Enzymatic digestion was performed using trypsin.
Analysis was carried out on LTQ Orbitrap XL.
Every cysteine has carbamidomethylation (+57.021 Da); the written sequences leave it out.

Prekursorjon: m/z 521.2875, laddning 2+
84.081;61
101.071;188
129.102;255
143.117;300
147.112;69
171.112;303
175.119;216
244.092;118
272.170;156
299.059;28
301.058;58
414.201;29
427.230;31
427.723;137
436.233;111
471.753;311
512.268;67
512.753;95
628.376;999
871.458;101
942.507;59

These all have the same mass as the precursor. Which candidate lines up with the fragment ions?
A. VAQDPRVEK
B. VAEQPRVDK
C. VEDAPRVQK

VAQDPRVEK, listed as A. The matched b and y ions number 8 for A, 6 for B and 3 for C.

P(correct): 0.98
Ion assignments:
  147.11 y1
  628.38 y5
  871.46 y7
  436.23 y7(2+)
  942.51 y8
  471.75 y8(2+)
  171.11 b2
  414.20 b4
  129.10 y1-H2O
  427.23 y7-H2O(2+)
  427.72 y7-NH3(2+)
  143.12 a2
  244.09 internal-QD
  84.08 immonium K-NH3
  101.07 immonium Q